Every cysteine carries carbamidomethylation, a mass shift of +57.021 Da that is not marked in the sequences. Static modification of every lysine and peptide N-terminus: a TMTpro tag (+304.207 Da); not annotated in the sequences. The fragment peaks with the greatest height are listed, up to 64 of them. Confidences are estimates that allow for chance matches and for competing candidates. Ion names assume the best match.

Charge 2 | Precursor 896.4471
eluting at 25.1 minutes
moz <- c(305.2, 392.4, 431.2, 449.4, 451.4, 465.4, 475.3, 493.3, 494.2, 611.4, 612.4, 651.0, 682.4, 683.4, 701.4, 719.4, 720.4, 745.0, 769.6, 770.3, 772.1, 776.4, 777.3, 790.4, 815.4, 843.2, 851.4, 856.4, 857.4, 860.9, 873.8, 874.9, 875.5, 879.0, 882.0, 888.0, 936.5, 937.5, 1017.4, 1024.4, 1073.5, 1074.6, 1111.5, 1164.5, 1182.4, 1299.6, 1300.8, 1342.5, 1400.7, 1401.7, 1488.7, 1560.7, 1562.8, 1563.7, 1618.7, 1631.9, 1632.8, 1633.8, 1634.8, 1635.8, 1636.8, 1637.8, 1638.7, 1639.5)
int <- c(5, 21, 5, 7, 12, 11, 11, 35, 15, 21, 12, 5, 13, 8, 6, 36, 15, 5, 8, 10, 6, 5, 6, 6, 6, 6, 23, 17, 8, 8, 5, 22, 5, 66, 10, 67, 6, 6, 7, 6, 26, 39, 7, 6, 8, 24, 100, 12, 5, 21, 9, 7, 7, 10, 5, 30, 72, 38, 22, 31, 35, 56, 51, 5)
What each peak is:
392.4 b1
451.4 y1
465.4 a2
475.3 b2-H2O
493.3 b2
494.2 b2+i
611.4 y2
682.4 y3
683.4 y3+i
701.4 b4-H2O
719.4 b4
720.4 b4+i
769.6 y4
776.4 b5
856.4 y5
857.4 y5+i
936.5 b6
1073.5 y7
1164.5 b9-NH3
1299.6 y9
1400.7 y10
Best candidate: STPEGCSSACK
ID confidence: 0.99
Monoisotopic mass: 1790.8788 Da | Precursor error: +0.5 ppm | Matched intensity: 26% | Bond coverage: 9 of 10 | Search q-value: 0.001 | Protein's organism: Homo sapiens | Order not shown by the fragments: P3-E4

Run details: The sample material stems from Homo sapiens. The proteins had been digested by trypsin. Spectra were acquired by CID fragmentation; the instrument was Orbitrap Fusion Lumos. Expect fragment mass errors of up to 0.5 m/z.